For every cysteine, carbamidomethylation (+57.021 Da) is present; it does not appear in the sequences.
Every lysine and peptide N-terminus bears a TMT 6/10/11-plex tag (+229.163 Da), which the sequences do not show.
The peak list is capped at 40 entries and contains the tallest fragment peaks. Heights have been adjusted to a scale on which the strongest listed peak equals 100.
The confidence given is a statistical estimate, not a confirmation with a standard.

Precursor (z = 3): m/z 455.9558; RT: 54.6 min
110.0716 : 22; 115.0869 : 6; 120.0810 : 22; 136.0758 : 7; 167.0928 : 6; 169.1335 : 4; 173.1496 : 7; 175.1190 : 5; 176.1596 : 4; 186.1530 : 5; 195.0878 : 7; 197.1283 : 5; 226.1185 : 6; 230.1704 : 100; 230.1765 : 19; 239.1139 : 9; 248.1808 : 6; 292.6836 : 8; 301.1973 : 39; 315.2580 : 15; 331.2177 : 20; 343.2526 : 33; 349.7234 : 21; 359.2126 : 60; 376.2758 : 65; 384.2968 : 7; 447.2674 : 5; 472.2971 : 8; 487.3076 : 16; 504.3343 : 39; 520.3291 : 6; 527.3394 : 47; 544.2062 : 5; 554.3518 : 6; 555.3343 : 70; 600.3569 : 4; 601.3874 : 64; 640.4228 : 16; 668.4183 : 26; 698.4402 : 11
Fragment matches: 376.2758 = y1+ +K, 504.3343 = y2+ +Q, 601.3874 = y3+ +P, 301.1973 = y3++, 698.4402 = y4+ +P, 349.7234 = y4++, 359.2126 = b1+ +E, 555.3343 = b3+ +PV, 668.4183 = b4+ +L, 487.3076 = y2-NH3+, 292.6836 = y3-NH3++, 331.2177 = a1+, 527.3394 = a3+, 640.4228 = a4+, 169.1335 = internal-PV-CO, 197.1283 = internal-PV, 226.1185 = internal-PQ, 230.1704 = whole tag
Likeliest peptide: EPVLPPQK
Estimated confidence: firm
Not ruled out: none found
Calculated monoisotopic mass: 1364.8433 Da
Precursor mass error: +1.6 ppm
Taxon: Homo sapiens
Precursor neutral mass: 1364.846 Da
Residues whose order the peaks leave open: P2-V3

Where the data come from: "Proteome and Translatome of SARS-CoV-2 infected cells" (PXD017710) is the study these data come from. Material from Homo sapiens was analysed. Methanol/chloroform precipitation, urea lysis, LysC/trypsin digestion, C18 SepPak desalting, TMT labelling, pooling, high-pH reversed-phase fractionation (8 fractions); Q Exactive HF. Conditions of this sample: run type: fraction series; material: cells; fraction: 4. The proteins had been digested by trypsin. Fragmentation: HCD; instrument: Q Exactive HF.